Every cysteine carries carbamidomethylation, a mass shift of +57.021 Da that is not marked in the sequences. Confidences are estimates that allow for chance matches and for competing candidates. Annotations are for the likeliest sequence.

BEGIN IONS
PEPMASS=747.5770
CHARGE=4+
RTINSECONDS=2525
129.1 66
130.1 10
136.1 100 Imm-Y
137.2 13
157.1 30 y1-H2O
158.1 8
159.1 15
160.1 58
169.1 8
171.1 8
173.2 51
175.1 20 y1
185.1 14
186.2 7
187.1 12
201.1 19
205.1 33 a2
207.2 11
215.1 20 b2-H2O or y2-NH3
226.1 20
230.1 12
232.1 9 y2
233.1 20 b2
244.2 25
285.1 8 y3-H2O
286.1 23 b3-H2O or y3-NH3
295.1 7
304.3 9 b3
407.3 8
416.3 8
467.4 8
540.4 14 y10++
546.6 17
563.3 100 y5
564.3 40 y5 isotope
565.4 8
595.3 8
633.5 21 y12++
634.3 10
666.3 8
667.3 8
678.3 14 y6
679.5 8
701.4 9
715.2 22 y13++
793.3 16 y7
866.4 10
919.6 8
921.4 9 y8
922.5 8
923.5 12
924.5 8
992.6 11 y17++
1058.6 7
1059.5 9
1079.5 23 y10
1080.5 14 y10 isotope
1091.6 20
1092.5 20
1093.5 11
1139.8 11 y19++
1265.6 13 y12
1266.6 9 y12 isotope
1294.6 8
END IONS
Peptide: MTAYDKYMYDNYYSVGTKDDPYAGR (near certain, 99%)
Molecular formula: C133H187N31O44S2; Calculated monoisotopic mass: 2986.2790 Da; Error: -0.0 ppm; Bonds covered: 13 of 24; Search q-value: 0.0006; Observed mass: 2986.279 Da; Order not fixed by the main ion series: M1-T2, Y4-K6, Y7-M8, Y9-Y12, S14-V15, G16-T17, P21-A23

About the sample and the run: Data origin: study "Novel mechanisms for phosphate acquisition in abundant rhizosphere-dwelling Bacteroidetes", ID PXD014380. Source organism: Flavobacterium sp. 316. Enzyme used for proteolysis: trypsin. The peptides were measured on Orbitrap Fusion ETD. Low-resolution MS/MS; allow 0.5 m/z on fragment masses.